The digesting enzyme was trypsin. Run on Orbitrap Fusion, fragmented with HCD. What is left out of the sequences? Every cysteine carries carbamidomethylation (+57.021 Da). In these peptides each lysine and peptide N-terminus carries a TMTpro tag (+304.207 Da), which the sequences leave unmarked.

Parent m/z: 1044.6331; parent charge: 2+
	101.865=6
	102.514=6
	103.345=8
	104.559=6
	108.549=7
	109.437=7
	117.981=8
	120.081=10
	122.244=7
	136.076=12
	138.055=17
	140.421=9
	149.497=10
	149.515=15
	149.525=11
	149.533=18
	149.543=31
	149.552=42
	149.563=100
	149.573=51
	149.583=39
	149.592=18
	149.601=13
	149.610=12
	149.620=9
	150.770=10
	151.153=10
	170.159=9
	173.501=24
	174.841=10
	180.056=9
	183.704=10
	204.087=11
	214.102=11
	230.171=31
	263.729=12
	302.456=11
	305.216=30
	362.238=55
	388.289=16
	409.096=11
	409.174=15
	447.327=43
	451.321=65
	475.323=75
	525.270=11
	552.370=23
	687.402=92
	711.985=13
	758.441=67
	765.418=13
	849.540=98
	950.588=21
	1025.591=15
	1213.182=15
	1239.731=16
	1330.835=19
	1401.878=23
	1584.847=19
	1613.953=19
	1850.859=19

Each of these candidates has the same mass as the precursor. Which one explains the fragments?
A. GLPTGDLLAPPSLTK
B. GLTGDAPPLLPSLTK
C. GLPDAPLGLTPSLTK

C fits best.

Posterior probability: 99%
Annotation: [(849.540, "y5"), (687.402, "b4"), (475.323, "b2"), (758.441, "b5"), (451.321, "y1"), (362.238, "b1"), (447.327, "a2"), (305.216, "tag ion"), (1401.878, "y11"), (552.370, "y2"), (950.588, "y6"), (1613.953, "y13"), (1330.835, "y10"), (1239.731, "b10"), (1025.591, "b8")]